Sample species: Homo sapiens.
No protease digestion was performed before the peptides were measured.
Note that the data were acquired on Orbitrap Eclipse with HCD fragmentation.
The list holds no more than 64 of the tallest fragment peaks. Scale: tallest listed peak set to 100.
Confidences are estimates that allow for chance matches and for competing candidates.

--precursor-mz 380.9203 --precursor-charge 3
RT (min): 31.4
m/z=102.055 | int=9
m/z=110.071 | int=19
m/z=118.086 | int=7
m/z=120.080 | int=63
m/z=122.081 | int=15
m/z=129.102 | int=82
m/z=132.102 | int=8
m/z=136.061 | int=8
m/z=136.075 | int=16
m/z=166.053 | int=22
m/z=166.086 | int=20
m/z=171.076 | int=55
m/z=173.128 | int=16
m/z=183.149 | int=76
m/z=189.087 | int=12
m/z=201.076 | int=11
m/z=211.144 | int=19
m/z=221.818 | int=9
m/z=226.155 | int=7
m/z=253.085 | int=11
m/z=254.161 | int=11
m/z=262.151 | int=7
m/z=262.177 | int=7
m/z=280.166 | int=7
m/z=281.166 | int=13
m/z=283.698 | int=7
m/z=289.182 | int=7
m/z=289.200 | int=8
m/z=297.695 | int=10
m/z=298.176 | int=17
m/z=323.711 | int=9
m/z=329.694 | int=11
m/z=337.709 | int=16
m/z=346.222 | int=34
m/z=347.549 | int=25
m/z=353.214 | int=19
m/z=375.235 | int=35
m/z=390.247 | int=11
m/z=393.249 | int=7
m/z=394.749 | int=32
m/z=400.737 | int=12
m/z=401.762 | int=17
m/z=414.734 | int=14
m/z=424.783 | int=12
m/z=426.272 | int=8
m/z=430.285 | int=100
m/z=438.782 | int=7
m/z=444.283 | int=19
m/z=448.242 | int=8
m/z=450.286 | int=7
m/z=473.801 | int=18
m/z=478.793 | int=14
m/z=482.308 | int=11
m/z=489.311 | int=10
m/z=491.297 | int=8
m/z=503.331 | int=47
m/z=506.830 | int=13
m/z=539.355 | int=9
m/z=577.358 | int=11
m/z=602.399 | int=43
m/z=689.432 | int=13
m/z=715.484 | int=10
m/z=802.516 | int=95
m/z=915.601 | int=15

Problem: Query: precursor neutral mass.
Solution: Computed: 1139.739 Da. Method: (m/z − 1.00728) × 3.

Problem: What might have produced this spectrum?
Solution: KPISIVKSRL - almost certain, 99%

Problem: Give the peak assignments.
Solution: 132.102 (y1) | 226.155 (b2) | 280.166 (internal-PIS-H2O) | 298.176 (internal-PIS) | 375.235 (y3) | 393.249 (y7-NH3++) | 401.762 (y7++) | 426.272 (b4) | 503.331 (y4) | 506.830 (y9++) | 539.355 (b5) | 602.399 (y5) | 715.484 (y6) | 802.516 (y7) | 915.601 (y8)

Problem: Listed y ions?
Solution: y1, y3, y4, y5, y6, y7, y8 and y9.